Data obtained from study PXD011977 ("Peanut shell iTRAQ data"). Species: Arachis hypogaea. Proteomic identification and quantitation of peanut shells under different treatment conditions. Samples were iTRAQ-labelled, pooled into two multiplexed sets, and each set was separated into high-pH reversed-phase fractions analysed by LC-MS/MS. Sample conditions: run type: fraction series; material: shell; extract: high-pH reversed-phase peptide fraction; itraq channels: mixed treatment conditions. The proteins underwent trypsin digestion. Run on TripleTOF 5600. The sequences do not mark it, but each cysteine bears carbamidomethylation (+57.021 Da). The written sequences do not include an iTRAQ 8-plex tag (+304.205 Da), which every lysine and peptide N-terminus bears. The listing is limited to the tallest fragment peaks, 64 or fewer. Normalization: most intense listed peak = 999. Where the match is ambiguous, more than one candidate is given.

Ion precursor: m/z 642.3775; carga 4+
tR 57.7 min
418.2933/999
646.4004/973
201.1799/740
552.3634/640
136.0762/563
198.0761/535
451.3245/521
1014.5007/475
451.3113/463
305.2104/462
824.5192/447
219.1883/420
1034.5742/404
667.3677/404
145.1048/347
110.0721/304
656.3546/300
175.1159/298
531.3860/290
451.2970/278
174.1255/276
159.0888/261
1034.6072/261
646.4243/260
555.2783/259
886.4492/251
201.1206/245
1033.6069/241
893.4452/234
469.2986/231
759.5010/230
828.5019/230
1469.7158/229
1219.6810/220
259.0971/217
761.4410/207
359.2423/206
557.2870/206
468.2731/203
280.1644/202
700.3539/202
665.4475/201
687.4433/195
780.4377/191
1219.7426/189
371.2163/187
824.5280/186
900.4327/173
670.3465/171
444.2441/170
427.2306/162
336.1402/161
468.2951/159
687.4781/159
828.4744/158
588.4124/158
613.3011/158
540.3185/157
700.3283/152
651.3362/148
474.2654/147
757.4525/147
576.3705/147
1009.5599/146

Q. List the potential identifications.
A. LIDISMGVITPLSEQLTK
Match confidence: 0.99

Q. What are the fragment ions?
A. 451.32 is y1, 552.36 is y2, 665.45 is y3, 1219.74 is y8, 418.29 is b1, 531.39 is b2, 646.40 is b3, 759.50 is b4, 1034.57 is b7, 1009.56 is y16-H2O++, 828.50 is b5-H2O, 555.28 is int(PLSEQ), 305.21 is cleaved tag

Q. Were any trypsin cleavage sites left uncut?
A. Zero.

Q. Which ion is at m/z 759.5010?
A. mz=759.5010; ion=b4; description=the first 4 residues (LIDI), charge 1+